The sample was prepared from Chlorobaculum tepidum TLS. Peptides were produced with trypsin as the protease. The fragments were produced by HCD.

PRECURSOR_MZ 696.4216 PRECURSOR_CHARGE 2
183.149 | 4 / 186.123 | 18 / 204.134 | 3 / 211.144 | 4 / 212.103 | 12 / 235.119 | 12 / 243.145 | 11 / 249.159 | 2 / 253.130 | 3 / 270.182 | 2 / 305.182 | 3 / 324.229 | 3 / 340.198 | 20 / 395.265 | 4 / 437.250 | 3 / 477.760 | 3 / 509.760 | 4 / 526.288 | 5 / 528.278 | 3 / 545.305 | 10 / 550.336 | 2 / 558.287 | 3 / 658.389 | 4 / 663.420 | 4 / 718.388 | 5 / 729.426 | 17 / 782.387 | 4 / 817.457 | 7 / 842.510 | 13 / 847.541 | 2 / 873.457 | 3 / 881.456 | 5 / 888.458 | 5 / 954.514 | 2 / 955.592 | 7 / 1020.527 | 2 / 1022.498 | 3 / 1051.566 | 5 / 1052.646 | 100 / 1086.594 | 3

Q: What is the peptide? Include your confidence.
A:
* PGGKPIIALPATTR (firm)

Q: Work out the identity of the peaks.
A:
int(PI-CO): 183.149
int(GK): 186.123
int(PI): 211.144
b_3: 212.103
int(GGK): 243.145
int(PII): 324.229
b_4: 340.198
int(PIIA): 395.265
b_5: 437.250
y_5-NH3: 528.278
y_5: 545.305
b_6: 550.336
y_6: 658.389
b_7: 663.420
y_7: 729.426
y_8: 842.510
b_9: 847.541
y_9: 955.592
y_10: 1052.646

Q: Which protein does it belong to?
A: 4-hydroxybutyrate coenzyme A transferase (cat2, Q8KGD9), residues 342 to 355.

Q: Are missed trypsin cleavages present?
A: The peptide contains none.

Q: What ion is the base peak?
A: Ion y_10 is the peak at m/z 1052.646: the last 10 residues (PIIALPATTR), charge 1+.

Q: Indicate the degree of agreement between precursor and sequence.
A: The theoretical value, m/z 696.4221, yields a relative error of -0.7 ppm.